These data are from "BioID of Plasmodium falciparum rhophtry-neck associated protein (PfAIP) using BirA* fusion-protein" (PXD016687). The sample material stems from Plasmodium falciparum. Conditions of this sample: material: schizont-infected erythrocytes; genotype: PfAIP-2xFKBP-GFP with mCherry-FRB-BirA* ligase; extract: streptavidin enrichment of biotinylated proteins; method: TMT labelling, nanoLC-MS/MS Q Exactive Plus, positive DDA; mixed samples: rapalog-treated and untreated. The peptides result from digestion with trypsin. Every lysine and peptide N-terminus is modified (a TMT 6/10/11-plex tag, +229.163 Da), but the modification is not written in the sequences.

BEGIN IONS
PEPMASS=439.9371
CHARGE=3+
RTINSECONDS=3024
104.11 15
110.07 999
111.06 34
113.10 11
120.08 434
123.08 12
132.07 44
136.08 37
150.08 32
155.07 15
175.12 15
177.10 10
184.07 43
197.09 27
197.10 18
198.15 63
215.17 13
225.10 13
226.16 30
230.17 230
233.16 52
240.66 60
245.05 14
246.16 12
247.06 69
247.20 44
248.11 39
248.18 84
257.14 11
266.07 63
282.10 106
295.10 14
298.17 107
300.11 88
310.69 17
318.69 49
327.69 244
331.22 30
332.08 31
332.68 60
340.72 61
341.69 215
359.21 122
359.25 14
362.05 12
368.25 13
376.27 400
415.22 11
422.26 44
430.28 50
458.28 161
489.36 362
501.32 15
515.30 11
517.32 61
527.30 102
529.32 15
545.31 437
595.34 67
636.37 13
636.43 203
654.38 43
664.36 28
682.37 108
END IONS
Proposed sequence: EVSHFIK (95%)
PTMs: only the fixed ones
Elemental formula: C56[13C]8H102N12[15N]2O15
Mass error: +2.8 ppm
Cleavages seen: 6 of 6
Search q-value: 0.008
Protein: Ubiquinone biosynthesis protein COQ4 homolog, mitochondrial (COQ4, Q8IIP1)
Position in protein: 113-119
Species: Plasmodium falciparum
Measured neutral mass: 1316.789 Da
Order taken from the database: none
Matched peaks: imm(H) (110.07), imm(F) (120.08), internal-SH-CO (197.10), internal-SH (225.10), whole tag (230.17), a1 (331.22), b4-H2O 2+ (332.68), b4 2+ (341.69), b1 (359.21), y1-NH3 (359.25), y1 (376.27), b5 2+ (415.22), a2 (430.28), b2 (458.28), y2 (489.36), a3 (517.32), b3-H2O (527.30), b3 (545.31), y3 (636.43), a4 (654.38), b4-H2O (664.36), b4 (682.37)